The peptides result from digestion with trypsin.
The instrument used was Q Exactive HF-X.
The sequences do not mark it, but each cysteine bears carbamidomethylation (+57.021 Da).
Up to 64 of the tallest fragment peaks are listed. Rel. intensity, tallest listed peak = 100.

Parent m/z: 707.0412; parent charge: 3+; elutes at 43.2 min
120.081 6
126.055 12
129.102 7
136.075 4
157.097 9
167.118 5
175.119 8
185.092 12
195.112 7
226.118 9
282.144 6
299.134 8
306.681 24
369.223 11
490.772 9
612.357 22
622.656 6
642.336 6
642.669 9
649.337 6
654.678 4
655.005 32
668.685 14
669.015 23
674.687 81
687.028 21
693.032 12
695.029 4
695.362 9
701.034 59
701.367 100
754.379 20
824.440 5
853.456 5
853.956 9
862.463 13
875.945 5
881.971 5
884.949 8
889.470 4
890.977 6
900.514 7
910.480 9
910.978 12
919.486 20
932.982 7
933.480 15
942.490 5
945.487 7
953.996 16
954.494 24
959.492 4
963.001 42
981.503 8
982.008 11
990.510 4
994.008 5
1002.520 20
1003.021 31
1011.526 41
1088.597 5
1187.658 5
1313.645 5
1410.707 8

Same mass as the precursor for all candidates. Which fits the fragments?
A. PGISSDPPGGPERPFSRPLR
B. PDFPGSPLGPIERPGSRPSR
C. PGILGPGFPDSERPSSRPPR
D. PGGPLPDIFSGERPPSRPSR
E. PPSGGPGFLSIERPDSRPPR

E, namely PPSGGPGFLSIERPDSRPPR. Matched b and y ions per candidate: 2 for A, 2 for B, 8 for C, 4 for D and 15 for E.

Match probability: 0.99
Ion assignments: 120.081: Imm-F | 157.097: internal-PS-CO | 167.118: a2 | 175.119: y1 | 185.092: internal-PS | 195.112: b2 | 282.144: b3 | 299.134: internal-PSGG | 306.681: y5^2 | 369.223: y3 | 490.772: y8^2 | 612.357: y5 | 642.336: y18^3 | 642.669: y18^3 iso1 | 674.687: y19^3 | 701.034: precursor-H2O^3 | 701.367: precursor-NH3^3 | 754.379: b15^2 | 824.440: y7 | 853.456: y15-H2O^2 | 853.956: y15-NH3^2 | 862.463: y15^2 | 875.945: b17^2 | 881.971: y16-H2O^2 | 890.977: y16^2 | 910.480: y17-H2O^2 | 910.978: y17-NH3^2 | 919.486: y17^2 | 953.996: y18-H2O^2 | 954.494: y18-NH3^2 | 963.001: y18^2 | 1002.520: y19-H2O^2 | 1003.021: y19-NH3^2 | 1011.526: y19^2